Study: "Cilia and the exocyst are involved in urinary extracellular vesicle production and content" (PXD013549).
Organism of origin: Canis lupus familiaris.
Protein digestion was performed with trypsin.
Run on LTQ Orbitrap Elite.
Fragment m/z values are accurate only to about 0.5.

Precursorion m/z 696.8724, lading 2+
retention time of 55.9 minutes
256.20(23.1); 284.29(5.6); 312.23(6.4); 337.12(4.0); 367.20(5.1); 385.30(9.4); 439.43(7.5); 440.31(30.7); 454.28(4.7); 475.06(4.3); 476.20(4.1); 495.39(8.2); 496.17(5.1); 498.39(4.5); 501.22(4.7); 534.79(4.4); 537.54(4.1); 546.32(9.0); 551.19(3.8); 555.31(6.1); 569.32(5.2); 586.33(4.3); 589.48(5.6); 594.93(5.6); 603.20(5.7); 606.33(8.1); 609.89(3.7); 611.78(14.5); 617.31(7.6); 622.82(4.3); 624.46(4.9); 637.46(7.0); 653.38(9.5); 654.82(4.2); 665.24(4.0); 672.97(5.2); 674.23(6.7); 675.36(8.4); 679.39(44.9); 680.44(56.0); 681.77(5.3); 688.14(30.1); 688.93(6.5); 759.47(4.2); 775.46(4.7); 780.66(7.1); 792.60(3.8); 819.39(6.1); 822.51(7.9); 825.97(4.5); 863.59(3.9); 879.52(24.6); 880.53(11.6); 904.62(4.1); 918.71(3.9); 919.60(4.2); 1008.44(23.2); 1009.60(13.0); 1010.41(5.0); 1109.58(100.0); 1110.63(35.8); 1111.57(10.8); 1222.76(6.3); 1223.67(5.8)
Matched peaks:
ion	m/z
y10	1109.58
y10 13C	1110.63
y8 2+	440.31
parent-H2O 2+	688.14
y8	879.52
y9	1008.44
a2	256.20
y11 2+	611.78
y9 13C	1009.60
y8 13C	880.53
b3	385.30
y5	546.32
y6	675.36
y7	822.51
y11	1222.76
y10 2+	555.31
y11 13C	1223.67
b2	284.29
b3-H2O	367.20
Potential peptides:
1. (cam)-IITEGFEAAKEK (0.85)
Elemental formula: C62H101N15O21 | Calculated monoisotopic mass: 1391.7296 Da | Mass error: +0.4 ppm | Matched intensity: 53% | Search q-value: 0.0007 | Residues whose order the peaks leave open: A8-K12